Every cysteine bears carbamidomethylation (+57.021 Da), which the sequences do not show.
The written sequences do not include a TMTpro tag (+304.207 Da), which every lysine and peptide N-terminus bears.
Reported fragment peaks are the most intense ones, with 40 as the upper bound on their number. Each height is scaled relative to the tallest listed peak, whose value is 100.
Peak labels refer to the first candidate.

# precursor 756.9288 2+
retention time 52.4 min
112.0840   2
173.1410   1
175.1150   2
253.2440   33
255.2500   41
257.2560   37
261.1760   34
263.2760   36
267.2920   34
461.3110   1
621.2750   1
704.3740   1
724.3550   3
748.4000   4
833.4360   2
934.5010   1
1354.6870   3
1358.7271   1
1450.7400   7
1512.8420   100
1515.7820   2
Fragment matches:
* 1512.84 = precursor
* 833.44 = b5
* 461.31 = b2
Putative peptide: GVNEETQK (prob. 90%)
Elemental formula: C52[13C]14H111N13[15N]4O22; Mass error: -0.7 ppm; Bonds covered: 2 of 7; Species: Cricetulus griseus; Precursor neutral mass: 1511.843 Da; Residues the ladder does not order: G1-V2, N3-E5, T6-K8

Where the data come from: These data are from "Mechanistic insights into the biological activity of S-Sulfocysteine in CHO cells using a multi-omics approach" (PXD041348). Material from Cricetulus griseus was analysed. Experimental condition: run type: fraction series; strain: CHO-K1 GS; material: cells; extract: tryptic peptides, high pH reversed-phase fraction; fraction: fraction 1. The proteins were cleaved with trypsin. The mass spectrometer used for acquisition was timsTOF Pro.